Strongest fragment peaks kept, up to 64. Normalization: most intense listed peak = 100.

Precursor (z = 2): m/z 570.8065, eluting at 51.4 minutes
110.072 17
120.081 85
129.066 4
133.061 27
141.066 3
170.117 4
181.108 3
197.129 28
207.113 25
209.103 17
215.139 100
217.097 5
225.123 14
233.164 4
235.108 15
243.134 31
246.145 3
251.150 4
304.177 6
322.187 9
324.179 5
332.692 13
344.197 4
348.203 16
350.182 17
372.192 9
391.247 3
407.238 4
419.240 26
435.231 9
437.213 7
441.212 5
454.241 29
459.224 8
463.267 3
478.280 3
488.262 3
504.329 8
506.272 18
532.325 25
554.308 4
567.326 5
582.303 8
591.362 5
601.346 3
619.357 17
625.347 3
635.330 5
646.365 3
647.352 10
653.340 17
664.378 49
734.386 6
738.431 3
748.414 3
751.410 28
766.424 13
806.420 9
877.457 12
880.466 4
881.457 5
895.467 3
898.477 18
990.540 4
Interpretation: ELFSPLHALN
Chance of being right: 99%
Modifications: none | Observed mass: 1139.598 Da
Annotated peaks:
| m/z | ion |
|---|---|
| 133.061 | y1 |
| 246.145 | y2 |
| 454.241 | y4 |
| 567.326 | y5 |
| 664.378 | y6 |
| 332.692 | y6^2 |
| 751.410 | y7 |
| 898.477 | y8 |
| 243.134 | b2 |
| 895.467 | b8 |
| 437.213 | y4-NH3 |
| 647.352 | y6-NH3 |
| 324.179 | y6-NH3^2 |
| 734.386 | y7-NH3 |
| 880.466 | y8-H2O |
| 881.457 | y8-NH3 |
| 225.123 | b2-H2O |
| 372.192 | b3-H2O |
| 459.224 | b4-H2O |
| 806.420 | b7-H2O |
| 877.457 | b8-H2O |
| 990.540 | b9-H2O |
| 215.139 | a2 |
| 181.108 | internal-HA-CO |
| 207.113 | internal-FS-CO |
| 209.103 | internal-HA |
| 217.097 | internal-FS-H2O |
| 235.108 | internal-FS |
| 251.150 | internal-LH |
| 322.187 | internal-LHA |
| 348.203 | internal-PLH |
| 419.240 | internal-PLHA |
| 532.325 | internal-PLHAL |
| 110.072 | imm(H) |
| 120.081 | imm(F) |

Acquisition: Sample source (organism): Homo sapiens. Precursor fragmentation: HCD.